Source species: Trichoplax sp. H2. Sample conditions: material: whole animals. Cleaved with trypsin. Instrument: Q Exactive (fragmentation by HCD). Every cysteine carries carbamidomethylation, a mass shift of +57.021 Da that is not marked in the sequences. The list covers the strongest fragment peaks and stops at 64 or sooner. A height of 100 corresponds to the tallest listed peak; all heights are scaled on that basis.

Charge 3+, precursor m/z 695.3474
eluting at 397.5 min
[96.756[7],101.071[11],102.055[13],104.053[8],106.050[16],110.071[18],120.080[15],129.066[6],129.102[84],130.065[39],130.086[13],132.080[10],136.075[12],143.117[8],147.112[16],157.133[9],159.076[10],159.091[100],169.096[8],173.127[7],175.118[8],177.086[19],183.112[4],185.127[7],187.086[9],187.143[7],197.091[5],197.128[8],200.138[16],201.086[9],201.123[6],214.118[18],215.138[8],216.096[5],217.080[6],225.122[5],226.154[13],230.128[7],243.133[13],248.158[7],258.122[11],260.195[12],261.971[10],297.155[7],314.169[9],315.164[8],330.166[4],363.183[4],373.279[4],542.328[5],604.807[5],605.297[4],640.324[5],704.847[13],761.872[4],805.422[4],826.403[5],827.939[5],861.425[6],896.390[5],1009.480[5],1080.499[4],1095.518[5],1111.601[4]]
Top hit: AKPKPEADEELAELEAWAS
Confidence: strong, 90%
Modifications: none
Precursor error: +4.5 ppm
Intensity explained: 30%
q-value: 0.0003
Stretches of unproven order: A1-K2, P3-E10, L14-A16
Peak labels: y1+ 106.050 | y2+ 177.086 | b2+ 200.138 | b10+ 1095.518 | b11++ 604.807 | b12++ 640.324 | b13++ 704.847 | b16++ 861.425 | y2-H2O+ 159.076 | b2-NH3+ 183.112 | int(ELA) 314.169 | imm(E) 102.055 | imm(W) 159.091